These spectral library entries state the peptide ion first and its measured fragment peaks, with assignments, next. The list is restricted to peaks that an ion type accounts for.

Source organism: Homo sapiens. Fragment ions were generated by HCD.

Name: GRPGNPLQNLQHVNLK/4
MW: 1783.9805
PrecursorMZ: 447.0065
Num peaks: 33
110.07 7 immonium H
129.10 26 y1-H2O
130.09 9 y1-NH3
147.11 13 y1
197.10 10 b2-NH3
214.13 8 b2
233.12 7 b5-NH3++
241.63 5 b5++
242.15 6 int. LQ
260.20 5 y2
269.13 6 int. PGN
281.64 27 b6-NH3++
290.16 24 b6++
338.19 6 b7-NH3++
346.70 5 b7++
356.20 6 int. LQN
368.21 9 b4
374.24 13 y3
426.26 5 y7++
435.26 10 y11+++
454.26 11 a5
465.22 18 b5-NH3
473.31 12 y4
482.25 100 b5
538.80 50 y9-NH3++
547.31 10 y9++
603.86 8 y10++
610.37 19 y5
675.36 5 b7-NH3
721.40 5 y6-NH3
738.43 9 y6
851.52 6 y7
965.56 7 y8
Conf.: near certain, 99%

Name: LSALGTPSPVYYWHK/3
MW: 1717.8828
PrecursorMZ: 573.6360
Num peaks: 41
110.07 13 immonium H
131.08 15 int. SA-CO
136.08 20 immonium Y
147.11 14 y1
157.10 25 int. PS-CO
157.13 38 int. AL-CO
159.08 22 int. SA
169.13 25 int. PV-CO
173.13 44 a2
183.11 64 b2-H2O
185.09 34 int. PS
185.13 21 int. AL
197.13 19 int. PV
201.12 43 b2
242.15 12 int. ALG
254.15 99 b3-H2O
266.16 15 y2-H2O
272.16 57 b3
284.17 34 y2
324.14 15 int. WH
343.20 11 int. ALGT
381.21 12 int. PSPV
470.25 31 y3
496.75 75 y7++
523.26 9 int. PVYY
525.30 13 b6-H2O
540.27 12 y8++
579.79 9 y9-H2O++
588.80 72 y9++
630.31 10 y10-H2O++
633.31 35 y4
639.32 9 y10++
658.83 21 y11-H2O++
715.36 10 y12-H2O++
796.38 65 y5
895.45 18 y6
992.50 100 y7
1079.53 28 y8
1158.57 10 y9-H2O
1176.58 91 y9
1334.66 9 y11
Conf.: near certain, 99%

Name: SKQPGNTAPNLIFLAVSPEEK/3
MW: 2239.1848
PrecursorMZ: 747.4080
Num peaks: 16
120.08 13 immonium F
129.10 10 y1-H2O
147.11 7 y1
212.10 20 int. PN
216.13 11 b2
325.19 37 int. PNL
344.19 11 b3
502.25 86 y4
554.79 20 b11++
589.29 66 y5
688.35 56 y6
759.39 100 y7
784.40 16 b8
872.47 45 y8
1019.55 96 y9
1108.58 42 b11
Conf.: near certain, 99%

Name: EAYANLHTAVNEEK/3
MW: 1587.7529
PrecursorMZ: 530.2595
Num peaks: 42
110.07 10 immonium H
129.10 10 y1-H2O
130.09 5 y1-NH3
136.08 100 immonium Y
147.11 8 y1
173.09 13 a2
183.08 11 b2-H2O
186.09 8 int. AN
201.09 4 b2
207.11 10 int. AY-CO
235.11 7 int. AY
239.11 3 int. HT
244.09 3 int. NE
251.15 5 int. LH
258.15 10 y2-H2O
276.16 13 y2
346.14 15 b3-H2O
349.15 8 int. YAN
365.20 3 int. NLH
387.19 3 y3-H2O
417.18 3 b4-H2O
436.23 4 int. ANLH
455.22 11 y8-H2O++
464.23 21 y8++
511.77 5 y9-H2O++
512.27 5 y9-H2O++ isotope
519.24 9 y4
520.77 6 y9++
568.79 6 y10-H2O++
569.29 6 y10-NH3++
577.79 18 y10++
604.31 12 y11-H2O++
613.31 41 y11++
618.31 9 y5
685.84 4 y12-H2O++
689.35 14 y6
694.85 14 y12++
730.37 3 y13++
772.38 3 y7-H2O
790.39 29 y7
909.45 4 y8-H2O
927.45 17 y8
Conf.: near certain, 99%

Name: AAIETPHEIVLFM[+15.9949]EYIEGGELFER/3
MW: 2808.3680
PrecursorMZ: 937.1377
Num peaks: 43
120.08 22 immonium F
136.08 15 immonium Y
175.12 13 y1
235.12 4 int. PH
243.13 7 int. IE
244.09 2 int. EGG
249.09 3 int. M[+15.9949]E-CO
256.17 7 b3
259.08 3 int. M[+15.9949]E-H2O
277.09 22 int. M[+15.9949]E
277.12 3 int. FE
293.11 3 int. EY
295.11 10 int. FM[+15.9949]
304.16 10 y2
385.21 6 b4
408.20 3 int. LFM[+15.9949]
424.15 18 int. FM[+15.9949]E
440.15 12 int. M[+15.9949]EY
451.23 17 y3
477.25 5 int. PHEI
531.29 5 b10++
537.24 7 int. LFM[+15.9949]E
564.32 15 y4
576.32 7 int. PHEIV
587.22 5 int. FM[+15.9949]EY
587.83 6 b11++
661.37 6 b12++
693.36 6 y5
720.37 2 b7
734.88 8 b13++
750.38 24 y6
799.40 12 b14++
807.40 100 y7
918.43 9 y8-H2O
962.50 21 b9
1049.53 58 y9
1061.57 46 b10
1174.65 45 b11
1212.59 23 y10
1321.72 23 b12
1341.64 17 y11
1488.69 3 y12
1597.81 7 b14
Conf.: near certain, 99%

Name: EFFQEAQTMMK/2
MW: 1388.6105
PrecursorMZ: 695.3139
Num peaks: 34
120.08 100 immonium F
129.10 12 y1-H2O
130.09 6 y1-NH3
147.11 14 y1
200.10 3 int. AQ
249.12 60 a2
258.11 8 int. QE
259.11 18 b2-H2O
276.13 29 int. FQ
277.12 30 b2
278.15 17 y2
283.14 3 int. AQT-H2O
301.15 4 int. AQT
329.15 5 int. QEA
405.18 7 int. FQE
406.18 13 b3-H2O
409.19 14 y3
423.20 7 int. FFQ
424.19 4 b3
474.72 11 y8-H2O++
510.24 26 y4
534.24 4 b4-H2O
548.75 3 y9-NH3++
549.25 4 y9-NH3++ isotope
621.27 8 y5-NH3
638.30 12 y5
663.28 6 b5-H2O
709.34 45 y6
820.37 10 y7-H2O
838.38 57 y7
948.43 6 y8-H2O
949.42 33 y8-NH3
966.44 25 y8
1113.51 24 y9
Conf.: near certain, 99%